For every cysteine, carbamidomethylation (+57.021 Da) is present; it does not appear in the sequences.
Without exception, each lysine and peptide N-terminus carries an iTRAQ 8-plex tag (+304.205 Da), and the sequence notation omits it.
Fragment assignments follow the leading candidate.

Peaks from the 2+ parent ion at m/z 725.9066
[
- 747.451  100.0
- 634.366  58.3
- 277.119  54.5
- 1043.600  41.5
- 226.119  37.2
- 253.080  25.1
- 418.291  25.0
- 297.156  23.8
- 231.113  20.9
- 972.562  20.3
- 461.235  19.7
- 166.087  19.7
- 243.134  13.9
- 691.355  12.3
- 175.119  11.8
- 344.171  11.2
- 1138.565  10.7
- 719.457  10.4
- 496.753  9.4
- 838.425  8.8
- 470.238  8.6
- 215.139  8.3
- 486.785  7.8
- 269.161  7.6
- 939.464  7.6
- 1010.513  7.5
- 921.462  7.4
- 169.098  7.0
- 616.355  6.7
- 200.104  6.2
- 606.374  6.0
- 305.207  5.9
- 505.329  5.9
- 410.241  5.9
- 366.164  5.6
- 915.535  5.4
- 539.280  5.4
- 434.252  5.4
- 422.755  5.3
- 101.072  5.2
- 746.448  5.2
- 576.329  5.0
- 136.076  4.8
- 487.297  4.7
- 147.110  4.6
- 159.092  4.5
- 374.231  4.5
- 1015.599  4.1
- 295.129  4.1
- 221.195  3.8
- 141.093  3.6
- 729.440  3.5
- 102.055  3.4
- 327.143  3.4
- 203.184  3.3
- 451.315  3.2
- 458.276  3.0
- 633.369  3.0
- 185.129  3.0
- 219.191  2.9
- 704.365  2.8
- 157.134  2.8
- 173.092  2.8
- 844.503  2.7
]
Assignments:
y1 +F 166.087
y2 +E 295.129
y7 704.365
b1 +L 418.291
b2 +S 505.329
b3 +E 634.366
b4 +I 747.451
b5 +P 844.503
b6 +A 915.535
b7 +G 972.562
b8 +A 1043.600
y2-H2O 277.119
y4-H2O 461.235
b3-H2O 616.355
b4-H2O 729.440
a3 606.374
a4 719.457
a8 1015.599
AI-CO internal 157.134
PA internal 169.098
AI internal 185.129
AGA internal 200.104
EI-CO internal 215.139
PAG internal 226.119
EI internal 243.134
PAGA internal 297.156
PAGAI internal 410.241
PAGAIE internal 539.280
imm. E 102.055
Rank 1: LSEIPAGAIEF (99%)
Modifications: only the fixed ones
Monoisotopic mass: 1449.8022 Da
Precursor error: -2.4 ppm
Matched intensity: 67%
Backbone bonds with an ion: 10 of 10
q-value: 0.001
Neutral mass: 1449.799 Da
Termini: one end was not made by the enzyme
Residues the ladder does not order: none

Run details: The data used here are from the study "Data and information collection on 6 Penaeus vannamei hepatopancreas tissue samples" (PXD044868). The sample comes from Penaeus vannamei. Recorded for this sample: material: hepatopancreas; treatment: white spot syndrome virus infection; time: 12 h post infection. Protease for the digest: trypsin. The instrument in this experiment was Q Exactive HF.